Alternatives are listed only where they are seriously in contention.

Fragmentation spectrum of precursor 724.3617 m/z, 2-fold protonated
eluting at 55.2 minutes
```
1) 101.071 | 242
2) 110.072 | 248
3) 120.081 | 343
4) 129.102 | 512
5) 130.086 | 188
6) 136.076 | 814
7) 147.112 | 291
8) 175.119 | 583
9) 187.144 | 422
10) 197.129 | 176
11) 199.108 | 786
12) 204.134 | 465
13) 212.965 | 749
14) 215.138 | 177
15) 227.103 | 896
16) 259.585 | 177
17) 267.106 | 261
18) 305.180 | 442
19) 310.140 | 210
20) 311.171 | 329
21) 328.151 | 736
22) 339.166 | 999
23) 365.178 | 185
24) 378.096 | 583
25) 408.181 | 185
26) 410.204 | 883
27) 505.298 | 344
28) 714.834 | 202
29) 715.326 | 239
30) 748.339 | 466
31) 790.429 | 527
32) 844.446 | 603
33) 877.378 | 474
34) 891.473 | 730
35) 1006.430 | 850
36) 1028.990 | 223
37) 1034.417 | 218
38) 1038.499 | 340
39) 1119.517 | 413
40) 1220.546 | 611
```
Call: [Gln->pyro-Glu]-QNLAM[Oxidation]TGEVSLTGK
How sure: 0.99
Mods: cyclisation to pyroglutamate on the N-terminus and oxidation on M5; Chemical formula: C60H102N16O23S; Mass error: +4.4 ppm; Share of listed intensity explained: 35%; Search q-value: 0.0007; From protein: Lon protease homolog, mitochondrial (LONP1, Q59HJ6); Position in protein: 877-890; Stretches of unproven order: Q1-L3, G7-V9, S10-L11
Peaks accounted for:
mz,ion
147.112,y1
204.134,y2
305.180,y3
505.298,y5
790.429,y8
891.473,y9
1038.499,y10
339.166,b3
410.204,b4
129.102,y1-H2O
130.086,y1-NH3
311.171,a3
101.071,imm. Q

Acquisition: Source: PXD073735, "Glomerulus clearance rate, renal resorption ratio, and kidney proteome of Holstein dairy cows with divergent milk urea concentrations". The sample was prepared from Bos taurus. Sample details: strain: German Holstein; material: kidney cortex and medulla; medium: total mixed ration, 15% crude protein. Enzymatic digestion was performed using trypsin. The instrument in this experiment was Q Exactive HF.